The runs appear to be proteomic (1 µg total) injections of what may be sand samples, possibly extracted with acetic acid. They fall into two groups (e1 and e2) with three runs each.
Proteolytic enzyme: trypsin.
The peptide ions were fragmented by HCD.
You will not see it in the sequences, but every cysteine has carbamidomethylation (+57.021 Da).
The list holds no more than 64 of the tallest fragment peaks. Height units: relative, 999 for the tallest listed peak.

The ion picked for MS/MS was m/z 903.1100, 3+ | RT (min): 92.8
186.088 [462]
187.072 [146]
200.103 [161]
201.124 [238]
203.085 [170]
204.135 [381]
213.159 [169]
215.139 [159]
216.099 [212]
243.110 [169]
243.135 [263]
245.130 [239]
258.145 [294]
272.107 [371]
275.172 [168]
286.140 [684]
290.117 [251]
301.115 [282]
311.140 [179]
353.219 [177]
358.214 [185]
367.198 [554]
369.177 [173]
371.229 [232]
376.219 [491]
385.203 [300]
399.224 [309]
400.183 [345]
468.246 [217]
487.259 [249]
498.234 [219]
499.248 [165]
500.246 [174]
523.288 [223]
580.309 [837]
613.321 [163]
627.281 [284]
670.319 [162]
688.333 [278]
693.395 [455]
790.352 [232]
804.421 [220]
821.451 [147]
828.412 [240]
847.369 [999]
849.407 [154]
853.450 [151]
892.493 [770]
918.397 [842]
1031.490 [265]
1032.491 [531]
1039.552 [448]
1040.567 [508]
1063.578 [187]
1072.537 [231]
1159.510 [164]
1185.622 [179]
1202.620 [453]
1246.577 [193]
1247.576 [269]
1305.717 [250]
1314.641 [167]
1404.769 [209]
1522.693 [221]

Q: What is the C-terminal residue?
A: Lysine, K.

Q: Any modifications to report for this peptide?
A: No reportable modification.

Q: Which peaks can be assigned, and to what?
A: [(201.124, "a2"), (204.135, "y2"), (216.099, "int AGS"), (258.145, "a3"), (286.140, "b3"), (358.214, "int PFI"), (367.198, "y3"), (371.229, "a4"), (399.224, "b4"), (487.259, "int PFIE"), (498.234, "y4"), (613.321, "b6"), (627.281, "y5"), (688.333, "y12-H2O^2"), (790.352, "y6"), (828.412, "b9"), (847.369, "y7"), (918.397, "y8"), (1031.490, "y9"), (1072.537, "b11"), (1185.622, "b12"), (1246.577, "y11"), (1247.576, "y11 13C"), (1314.641, "b13"), (1522.693, "y13")]

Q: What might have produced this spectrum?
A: IDGIVDAGSPFIEFSQLAGYEMYGK
Est. probability: 99%